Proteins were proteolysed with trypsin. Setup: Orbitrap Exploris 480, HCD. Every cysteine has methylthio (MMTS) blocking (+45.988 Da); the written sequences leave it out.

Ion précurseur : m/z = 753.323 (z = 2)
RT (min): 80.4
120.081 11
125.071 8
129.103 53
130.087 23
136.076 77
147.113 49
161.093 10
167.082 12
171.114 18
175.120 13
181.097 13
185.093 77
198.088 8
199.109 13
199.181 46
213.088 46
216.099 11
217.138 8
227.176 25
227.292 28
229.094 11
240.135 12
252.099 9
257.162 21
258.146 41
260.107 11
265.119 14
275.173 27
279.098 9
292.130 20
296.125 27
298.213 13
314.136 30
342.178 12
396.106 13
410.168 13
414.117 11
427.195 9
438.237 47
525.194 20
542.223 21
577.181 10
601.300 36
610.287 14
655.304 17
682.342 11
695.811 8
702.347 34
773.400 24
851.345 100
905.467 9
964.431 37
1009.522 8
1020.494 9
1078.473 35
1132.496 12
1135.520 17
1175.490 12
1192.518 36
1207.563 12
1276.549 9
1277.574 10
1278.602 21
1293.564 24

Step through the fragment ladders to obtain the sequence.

Neutral mass 1504.631 Da (precursor m/z 753.323, 2+).

From a start of water plus a proton (19.018), the y ions read from the C-terminal end:
y1 147.113: +128.095 = K
y2 275.173: +128.060 = Q
y3 438.237: +163.064 = Y
y4 601.300: +163.063 = Y
y5 702.347: +101.047 = T
y6 851.345: +148.998 = C(+45.99)
y7 964.431: +113.086 = L/I
y8 1078.473: +114.042 = N
y9 1192.518: +114.045 = N
y10 1293.564: +101.046 = T
Remainder from the last y ion to MH+: 212.07 = tentatively D + P, order unknown

b fragments, read from the N-terminus, starting with one proton (1.007):
b2 213.088: +212.081 = tentatively D + P, order unknown
b3 314.136: +101.048 = T
b5 542.223: +228.087 = tentatively M + P, or N + N, order unknown
b6 655.304: +113.081 = L/I

So far the sequence reads [gap 212.081]TNNLCTYYQK, with masses in place of the unread parts. Read L as L or I.

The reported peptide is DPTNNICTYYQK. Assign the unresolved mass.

212.081 = DP (calculated 212.080)
Total: 1504.633 Da calculated, 1504.631 Da from the precursor.

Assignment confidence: 99%
Peak labels: 129.103 -> y1-H2O, 130.087 -> y1-NH3, 136.076 -> Imm-Y, 147.113 -> y1, 171.114 -> int PT-CO, 181.097 -> int PT-H2O, 185.093 -> a2, 198.088 -> int TN-H2O, 199.109 -> int PT, 213.088 -> b2, 216.099 -> int TN, 229.094 -> int NN, 257.162 -> y2-H2O, 258.146 -> y2-NH3, 265.119 -> int TY, 275.173 -> y2, 292.130 -> int YQ, 296.125 -> b3-H2O, 314.136 -> b3, 342.178 -> int NNI, 396.106 -> int CTY-H2O, 410.168 -> b4-H2O, 414.117 -> int CTY, 427.195 -> int PTNN, 438.237 -> y3, 525.194 -> b5-NH3, 542.223 -> b5, 577.181 -> int CTYY, 601.300 -> y4, 655.304 -> b6, 695.811 -> y11^2+, 702.347 -> y5, 851.345 -> y6, 964.431 -> y7, 1078.473 -> y8, 1175.490 -> y9-NH3, 1192.518 -> y9, 1276.549 -> y10-NH3, 1293.564 -> y10